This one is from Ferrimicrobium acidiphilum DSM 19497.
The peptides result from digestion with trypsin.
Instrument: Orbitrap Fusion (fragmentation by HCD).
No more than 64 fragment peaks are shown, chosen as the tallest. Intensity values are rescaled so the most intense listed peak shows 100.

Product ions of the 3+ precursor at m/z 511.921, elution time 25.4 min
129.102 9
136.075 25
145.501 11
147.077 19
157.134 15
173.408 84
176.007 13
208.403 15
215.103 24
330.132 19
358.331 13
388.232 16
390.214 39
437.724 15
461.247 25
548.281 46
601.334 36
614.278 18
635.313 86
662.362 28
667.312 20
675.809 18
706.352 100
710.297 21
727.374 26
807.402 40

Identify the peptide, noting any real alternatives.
{"VDDVANLTASSASQR": "99%"}

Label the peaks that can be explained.
706.352 → y7+
635.313 → y6+
548.281 → y5+
807.402 → y8+
390.214 → y3+
727.374 → b7+
461.247 → y4+
215.103 → b2+
330.132 → b3+
614.278 → b6+

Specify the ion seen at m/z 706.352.
The peak at m/z 706.352 is assigned to y7+, which represents the last 7 residues (ASSASQR), charge 1+.

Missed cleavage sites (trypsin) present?
Missed cleavages: none.